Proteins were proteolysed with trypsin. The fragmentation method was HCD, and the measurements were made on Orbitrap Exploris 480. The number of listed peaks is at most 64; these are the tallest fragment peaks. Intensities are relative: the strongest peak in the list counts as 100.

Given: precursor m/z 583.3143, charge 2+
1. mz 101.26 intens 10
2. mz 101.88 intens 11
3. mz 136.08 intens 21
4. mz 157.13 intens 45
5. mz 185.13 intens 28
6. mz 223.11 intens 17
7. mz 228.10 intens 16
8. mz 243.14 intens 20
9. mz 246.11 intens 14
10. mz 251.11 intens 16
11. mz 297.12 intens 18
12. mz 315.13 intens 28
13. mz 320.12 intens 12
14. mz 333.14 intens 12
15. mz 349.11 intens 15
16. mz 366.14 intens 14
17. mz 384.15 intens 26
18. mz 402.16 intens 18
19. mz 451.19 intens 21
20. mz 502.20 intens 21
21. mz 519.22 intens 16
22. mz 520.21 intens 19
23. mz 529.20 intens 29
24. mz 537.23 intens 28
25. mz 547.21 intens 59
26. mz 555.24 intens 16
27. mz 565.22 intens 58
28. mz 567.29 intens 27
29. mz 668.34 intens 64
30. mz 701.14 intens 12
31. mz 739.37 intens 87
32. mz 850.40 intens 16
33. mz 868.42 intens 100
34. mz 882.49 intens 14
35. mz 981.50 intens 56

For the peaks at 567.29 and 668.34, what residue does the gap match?
They sit 101.05 apart, and that matches threonine (T) (residue mass 101.05).

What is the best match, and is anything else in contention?
ALIEATAYGTR, probability 0.99

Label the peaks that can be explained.
y8 868.42, y7 739.37, y6 668.34, y9 981.50, a2 157.13, b2 185.13, y5 567.29, immonium Y 136.08, int IE 243.14, y8-H2O 850.40

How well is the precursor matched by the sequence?
A theoretical m/z of 583.3142 puts the error at +0.1 ppm.

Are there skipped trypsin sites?
No site was missed.

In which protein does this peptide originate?
Ribulokinase (araB, A0A4P9C5G8), residues 415 to 425.

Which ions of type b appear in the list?
b2.